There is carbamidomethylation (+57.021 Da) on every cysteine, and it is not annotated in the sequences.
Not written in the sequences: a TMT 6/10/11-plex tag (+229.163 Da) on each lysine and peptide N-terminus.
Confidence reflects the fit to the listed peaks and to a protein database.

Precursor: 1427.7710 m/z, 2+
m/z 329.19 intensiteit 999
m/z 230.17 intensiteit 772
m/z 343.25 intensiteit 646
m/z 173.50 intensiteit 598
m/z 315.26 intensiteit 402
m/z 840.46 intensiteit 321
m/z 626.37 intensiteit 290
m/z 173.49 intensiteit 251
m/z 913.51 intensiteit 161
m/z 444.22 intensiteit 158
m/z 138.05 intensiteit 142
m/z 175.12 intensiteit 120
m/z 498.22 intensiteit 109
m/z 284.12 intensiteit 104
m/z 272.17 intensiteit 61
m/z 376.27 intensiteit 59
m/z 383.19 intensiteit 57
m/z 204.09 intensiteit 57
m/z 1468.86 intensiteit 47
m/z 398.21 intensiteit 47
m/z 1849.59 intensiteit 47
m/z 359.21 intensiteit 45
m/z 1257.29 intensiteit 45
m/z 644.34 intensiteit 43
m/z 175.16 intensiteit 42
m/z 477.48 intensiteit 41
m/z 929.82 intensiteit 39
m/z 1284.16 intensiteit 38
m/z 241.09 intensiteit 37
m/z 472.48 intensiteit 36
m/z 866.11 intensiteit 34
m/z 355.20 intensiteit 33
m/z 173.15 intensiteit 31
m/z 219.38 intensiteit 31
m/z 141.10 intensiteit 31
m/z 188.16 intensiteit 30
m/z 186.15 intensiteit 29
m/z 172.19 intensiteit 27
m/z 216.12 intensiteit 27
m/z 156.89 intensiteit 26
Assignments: 175.12 is y1 | 230.17 is whole tag | 272.17 is y2 | 284.12 is internal-PAD | 315.26 is a1 | 329.19 is y3 | 343.25 is b1 | 383.19 is internal-PADV | 444.22 is y4 | 498.22 is internal-PADVD | 626.37 is b4 | 644.34 is y6 | 840.46 is b6 | 913.51 is y9
Peptide call: IPADVDPLTITSSLSSDGVLTVN[Deamidated]GPR - 90%
PTMs: deamidation on N23
Elemental formula: C121[13C]4H209N30[15N]O44
Mass error: +3.5 ppm
Backbone bonds with an ion: 9 of 25
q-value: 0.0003
Precursor neutral mass: 2853.527 Da
Order not fixed by the main ion series: P2-D4, V5-D6, P7-D17, G18-L20, T21-V22

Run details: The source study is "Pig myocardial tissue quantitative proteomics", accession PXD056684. The biological source of the sample is Sus scrofa domesticus. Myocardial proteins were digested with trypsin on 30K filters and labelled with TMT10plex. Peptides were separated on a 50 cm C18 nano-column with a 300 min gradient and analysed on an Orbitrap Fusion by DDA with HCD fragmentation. Digestion was done with trypsin. Measured on Orbitrap Fusion (HCD).